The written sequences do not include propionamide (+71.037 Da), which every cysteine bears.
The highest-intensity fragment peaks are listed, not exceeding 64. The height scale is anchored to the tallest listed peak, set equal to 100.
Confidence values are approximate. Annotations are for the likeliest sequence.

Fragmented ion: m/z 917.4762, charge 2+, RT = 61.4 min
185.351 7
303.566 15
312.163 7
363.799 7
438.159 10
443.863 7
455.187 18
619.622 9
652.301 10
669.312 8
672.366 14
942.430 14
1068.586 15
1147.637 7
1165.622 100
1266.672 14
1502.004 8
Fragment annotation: 672.366 -> y5; 1068.586 -> y9; 1165.622 -> y10; 1266.672 -> y11; 455.187 -> b5; 669.312 -> b7; 1147.637 -> y10-H2O; 438.159 -> b5-NH3; 652.301 -> b7-NH3
Rank 1: DGPNALTPPPTTPE(me)WVK (very weak, 35%)
Precursor neutral mass: 1832.938 Da

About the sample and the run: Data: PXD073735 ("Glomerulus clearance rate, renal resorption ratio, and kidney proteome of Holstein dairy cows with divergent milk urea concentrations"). This one is from Bos taurus. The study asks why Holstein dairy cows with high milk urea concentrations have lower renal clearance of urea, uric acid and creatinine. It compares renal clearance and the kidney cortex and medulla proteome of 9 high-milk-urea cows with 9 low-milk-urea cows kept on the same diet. Sample details: strain: German Holstein; material: kidney cortex and medulla; medium: total mixed ration, 15% crude protein. Proteolytic enzyme: trypsin. The data come from Q Exactive HF.